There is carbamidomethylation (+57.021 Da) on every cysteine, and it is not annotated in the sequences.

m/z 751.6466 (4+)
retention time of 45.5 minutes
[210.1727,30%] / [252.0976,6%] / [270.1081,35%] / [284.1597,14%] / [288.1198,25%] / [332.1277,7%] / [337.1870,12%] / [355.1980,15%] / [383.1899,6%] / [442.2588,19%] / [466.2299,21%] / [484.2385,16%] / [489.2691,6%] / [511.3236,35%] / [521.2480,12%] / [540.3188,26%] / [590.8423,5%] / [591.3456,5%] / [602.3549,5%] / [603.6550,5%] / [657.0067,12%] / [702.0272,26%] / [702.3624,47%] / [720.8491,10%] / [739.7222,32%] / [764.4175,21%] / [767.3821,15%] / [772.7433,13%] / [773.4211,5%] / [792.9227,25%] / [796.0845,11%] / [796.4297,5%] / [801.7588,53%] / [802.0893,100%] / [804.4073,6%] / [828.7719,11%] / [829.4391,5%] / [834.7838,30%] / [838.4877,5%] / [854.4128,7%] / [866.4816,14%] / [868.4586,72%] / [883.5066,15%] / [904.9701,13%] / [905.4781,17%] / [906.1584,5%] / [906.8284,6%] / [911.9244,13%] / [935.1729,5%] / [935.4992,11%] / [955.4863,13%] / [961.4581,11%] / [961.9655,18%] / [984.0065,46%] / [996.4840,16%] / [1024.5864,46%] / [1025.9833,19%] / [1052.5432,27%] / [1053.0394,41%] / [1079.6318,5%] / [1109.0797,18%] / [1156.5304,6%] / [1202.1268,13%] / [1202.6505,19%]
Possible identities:
1. EASITVSVLHGTHSGPSYTPVPGSTRPIR (almost certain)
PTMs: none | Chemical formula: C131H211N39O42 | Calculated monoisotopic mass: 3002.5574 Da | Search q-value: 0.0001 | Organism: Homo sapiens | Neutral mass: 3002.557 Da | Stretches of unproven order: E1-A2, H13-S14, P16-Y18, P20-V21, P22-R29
Labelled peaks:
- 883.5066: y8
- 442.2588: y8(2+)
- 1079.6318: y10
- 540.3188: y10(2+)
- 590.8423: y11(2+)
- 764.4175: y14(2+)
- 792.9227: y15(2+)
- 904.9701: y17(2+)
- 603.6550: y17(3+)
- 955.4863: y18(2+)
- 984.0065: y19(2+)
- 1052.5432: y20(2+)
- 702.0272: y20(3+)
- 1109.0797: y21(2+)
- 739.7222: y21(3+)
- 772.7433: y22(3+)
- 1202.1268: y23(2+)
- 801.7588: y23(3+)
- 834.7838: y24(3+)
- 868.4586: y25(3+)
- 906.1584: y26(3+)
- 935.1729: y27(3+)
- 288.1198: b3
- 866.4816: y8-17
- 270.1081: b3-18
- 383.1899: b4-18
- 484.2385: b5-18
- 591.3456: y11(2+) 13C
- 702.3624: y20(3+) 13C
- 802.0893: y23(3+) 13C
- 905.4781: y17(2+) 13C
- 935.4992: y27(3+) 13C
- 1053.0394: y20(2+) 13C

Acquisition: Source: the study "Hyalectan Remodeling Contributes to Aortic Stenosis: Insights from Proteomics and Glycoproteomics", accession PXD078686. Sample: Homo sapiens. Experimental condition: material: aortic valve leaflet; extract: 4 M guanidine hydrochloride extract (core matrisome), deglycosylated. The protein sample was treated with trypsin for digestion. Instrument: Q Exactive HF (fragmentation by HCD).